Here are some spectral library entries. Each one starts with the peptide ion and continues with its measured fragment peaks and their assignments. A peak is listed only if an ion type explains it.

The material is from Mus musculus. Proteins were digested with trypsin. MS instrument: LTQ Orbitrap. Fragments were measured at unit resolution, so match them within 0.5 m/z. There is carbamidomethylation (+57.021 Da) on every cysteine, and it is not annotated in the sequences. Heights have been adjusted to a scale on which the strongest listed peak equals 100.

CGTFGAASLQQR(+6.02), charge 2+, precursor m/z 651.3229
318.90;12 b3
437.21;21 y3
466.20;11 b4
505.24;12 b5-H2O
533.73;16 y10-H2O^2
550.22;13 y4
576.18;25 b6-H2O
577.01;12 b6-H2O isotope
620.27;22 y5-NH3
621.44;10 y5-NH3 isotope
637.16;56 y5
642.11;100 prec-H2O^2
708.34;36 y6
709.33;10 y6 isotope
734.36;6 b8-H2O
779.40;19 y7
836.25;48 y8
837.16;17 y8 isotope
983.45;22 y9
984.35;6 y9 isotope
993.44;8 b10
Confidence: very strong, 99%

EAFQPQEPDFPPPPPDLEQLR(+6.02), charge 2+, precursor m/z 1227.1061
664.52;6 y5
701.41;4 b6
812.57;17 b7-H2O or y14^2
830.39;18 b7
973.64;15 y8
989.76;78 y17^2
1042.53;7 b9
1053.85;9 y18^2
1070.73;17 y9
1167.80;23 y10
1168.93;5 y10 isotope
1171.54;9 b10-H2O
1189.58;38 b10
1190.65;13 b10 isotope
1264.85;100 y11
1265.89;31 y11 isotope
1411.80;25 y12
1412.81;10 y12 isotope
1624.01;66 y14
1624.96;38 y14 isotope
1753.12;4 y15
1881.05;8 y16
1978.13;7 y17
1979.21;4 y17 isotope
Confidence: very strong, 99%

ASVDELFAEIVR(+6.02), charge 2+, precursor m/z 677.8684
280.38;15 y2
393.36;28 y3
484.19;6 b5-H2O
522.62;38 y4
587.33;15 a6
593.59;48 y5
615.31;33 b6
616.36;7 b6 isotope
642.64;8 y11^2
669.35;85 prec-H2O^2
740.55;100 y6
762.25;22 b7
833.39;21 b8
853.60;47 y7
944.52;16 b9-H2O
962.65;11 b9
982.76;20 y8
1075.53;12 b10
1097.58;25 y9
1156.53;10 b11-H2O
1174.56;15 b11
1196.56;8 y10
Confidence: very strong, 99%

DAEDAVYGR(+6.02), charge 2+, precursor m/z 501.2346
164.19;3 y1-NH3
187.07;10 b2
221.21;3 y2-NH3
238.20;21 y2
316.14;11 b3
384.29;3 y3-NH3
385.23;1 y3-NH3 isotope
401.18;100 y3
408.29;8 y7^2
413.21;6 b4-H2O
431.11;14 b4
482.27;10 y4-H2O
483.27;18 y4-NH3
492.20;20 prec-H2O^2
571.31;23 y5
583.21;11 b6-H2O
601.13;64 b6
686.39;49 y6
746.17;3 b7-H2O
764.33;20 b7
797.41;3 y7-H2O
815.34;32 y7
821.18;2 b8
Confidence: very strong, 99%